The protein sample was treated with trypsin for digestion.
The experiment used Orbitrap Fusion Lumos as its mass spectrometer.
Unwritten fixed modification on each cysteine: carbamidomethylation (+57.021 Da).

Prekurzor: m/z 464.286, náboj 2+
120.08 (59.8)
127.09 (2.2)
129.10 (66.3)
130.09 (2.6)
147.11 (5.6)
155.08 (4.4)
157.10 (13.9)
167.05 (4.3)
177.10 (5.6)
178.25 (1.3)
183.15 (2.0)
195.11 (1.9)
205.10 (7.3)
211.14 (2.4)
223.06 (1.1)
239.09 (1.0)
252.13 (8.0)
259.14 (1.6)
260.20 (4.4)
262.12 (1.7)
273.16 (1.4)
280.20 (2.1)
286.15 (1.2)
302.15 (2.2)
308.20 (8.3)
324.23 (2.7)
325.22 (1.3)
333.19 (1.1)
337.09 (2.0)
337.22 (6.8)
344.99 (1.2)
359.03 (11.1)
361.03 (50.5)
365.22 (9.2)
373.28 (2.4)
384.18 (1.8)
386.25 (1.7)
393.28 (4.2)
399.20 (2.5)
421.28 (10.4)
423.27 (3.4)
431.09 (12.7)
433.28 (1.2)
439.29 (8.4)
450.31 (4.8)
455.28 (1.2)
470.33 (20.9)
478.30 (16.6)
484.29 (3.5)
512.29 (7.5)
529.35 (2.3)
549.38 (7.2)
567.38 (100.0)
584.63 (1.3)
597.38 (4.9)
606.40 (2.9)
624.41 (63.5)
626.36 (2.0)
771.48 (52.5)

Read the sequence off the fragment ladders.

The precursor at m/z 464.286 with charge 2+ has a neutral mass of 926.557 Da.

In the y series, reading runs from the C-terminus and begins at water plus a proton (19.018):
y1 147.11: +128.09 = K
y2 260.20: +113.09 = L/I
y3 373.28: +113.08 = L/I
y4 470.33: +97.05 = P
y5 567.38: +97.05 = P
y6 624.41: +57.03 = G
y7 771.48: +147.07 = F
How far from the last y ion to MH+? 156.08 = a gap, perhaps R, or G + V

Putting the steps together: <156.08>FGPPLLK. This is not a full sequence. L stands for leucine or isoleucine, which have the same mass.

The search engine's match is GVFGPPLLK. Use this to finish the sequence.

156.08: GV, 156.090 by calculation
Peptide mass: 926.559 Da (calculated).

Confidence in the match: 99%
Fragment assignments:
  120.08 immonium F
  127.09 int GP-CO
  129.10 a2
  130.09 y1-NH3
  147.11 y1
  155.08 int GP
  157.10 b2
  177.10 int FG-CO
  183.15 int PL-CO
  195.11 int PP
  205.10 int FG
  211.14 int PL
  252.13 int GPP
  260.20 y2
  286.15 b3-H2O
  302.15 int FGP
  308.20 int PPL
  324.23 int PLL
  365.22 int GPPL
  373.28 y3
  386.25 y7^2
  399.20 int FGPP
  421.28 int PPLL
  455.28 parent-H2O^2
  470.33 y4
  567.38 y5
  624.41 y6
  771.48 y7